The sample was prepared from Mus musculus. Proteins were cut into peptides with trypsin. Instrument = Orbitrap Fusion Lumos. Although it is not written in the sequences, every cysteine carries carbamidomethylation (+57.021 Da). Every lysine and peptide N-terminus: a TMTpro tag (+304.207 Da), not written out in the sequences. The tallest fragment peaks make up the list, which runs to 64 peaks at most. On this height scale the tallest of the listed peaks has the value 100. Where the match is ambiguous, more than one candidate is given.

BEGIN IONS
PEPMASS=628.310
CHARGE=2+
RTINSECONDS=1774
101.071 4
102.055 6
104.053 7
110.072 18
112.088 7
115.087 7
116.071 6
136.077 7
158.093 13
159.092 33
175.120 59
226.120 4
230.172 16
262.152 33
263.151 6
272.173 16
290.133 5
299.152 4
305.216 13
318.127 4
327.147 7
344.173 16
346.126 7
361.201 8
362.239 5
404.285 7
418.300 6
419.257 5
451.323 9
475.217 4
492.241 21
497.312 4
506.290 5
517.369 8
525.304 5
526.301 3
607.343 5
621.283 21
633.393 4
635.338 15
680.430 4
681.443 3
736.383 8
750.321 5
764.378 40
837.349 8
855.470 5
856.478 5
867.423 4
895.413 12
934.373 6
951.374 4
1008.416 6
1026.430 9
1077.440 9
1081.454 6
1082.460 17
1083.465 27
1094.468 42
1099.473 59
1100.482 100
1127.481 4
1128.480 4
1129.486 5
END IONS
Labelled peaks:
- 175.120: y1
- 764.378: b4
- 159.092: immonium W
- 621.283: y4
- 492.241: y3
- 344.173: y2-17
- 635.338: b3
- 305.216: cleaved tag
- 158.093: y1-17
- 895.413: b5
- 736.383: a4
- 837.349: y6
- 361.201: y2
- 112.088: immonium R-17
- 346.126: int(SEE)
- 104.053: immonium M
- 102.055: immonium E
- 506.290: b2
- 419.257: b1
- 607.343: a3
- 750.321: y5
- 475.217: y3-17
- 867.423: a5
ID: NSEEMWR
Conf.: near certain, 99%
Chemical formula: C47[13C]7H83N13[15N]2O17S; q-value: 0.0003; Organism: Mus musculus; Measured neutral mass: 1254.605 Da